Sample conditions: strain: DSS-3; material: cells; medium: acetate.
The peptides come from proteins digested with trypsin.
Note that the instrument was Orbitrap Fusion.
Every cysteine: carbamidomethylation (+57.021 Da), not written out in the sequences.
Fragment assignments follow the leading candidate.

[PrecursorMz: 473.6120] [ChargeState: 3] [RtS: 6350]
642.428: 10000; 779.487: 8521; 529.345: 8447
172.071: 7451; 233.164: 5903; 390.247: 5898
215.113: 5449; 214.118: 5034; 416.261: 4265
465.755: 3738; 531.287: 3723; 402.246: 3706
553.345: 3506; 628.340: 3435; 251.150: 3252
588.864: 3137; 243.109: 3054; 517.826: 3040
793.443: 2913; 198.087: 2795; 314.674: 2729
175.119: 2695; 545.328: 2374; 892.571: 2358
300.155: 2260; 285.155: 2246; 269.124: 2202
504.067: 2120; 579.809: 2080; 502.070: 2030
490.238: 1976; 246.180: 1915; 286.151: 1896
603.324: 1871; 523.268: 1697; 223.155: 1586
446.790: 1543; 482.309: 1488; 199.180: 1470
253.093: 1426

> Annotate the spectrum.
| m/z | ion |
|---|---|
| 175.119 | y1 +R |
| 416.261 | y4 +ALG |
| 529.345 | y5 +I |
| 642.428 | y6 +L |
| 779.487 | y7 +H |
| 390.247 | y7²⁺ |
| 892.571 | y8 +L |
| 446.790 | y8²⁺ |
| 482.309 | y9²⁺ +A |
| 517.826 | y10²⁺ +A |
| 553.345 | y11²⁺ +A |
| 588.864 | y12²⁺ +A |
| 172.071 | b3 +GGG |
| 243.109 | b4 +A |
| 215.113 | y2-NH3 |
| 214.118 | AAA internal |
| 223.155 | LH-CO internal |
| 251.150 | LH internal |
| 285.155 | AAAA internal |

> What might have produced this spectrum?
1. GGGAAAAALHLIALGR (0.99)

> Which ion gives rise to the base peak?
Ion y6 is the peak at m/z 642.428: the last 6 residues (LIALGR), charge 1+.

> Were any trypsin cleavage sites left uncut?
Zero missed sites.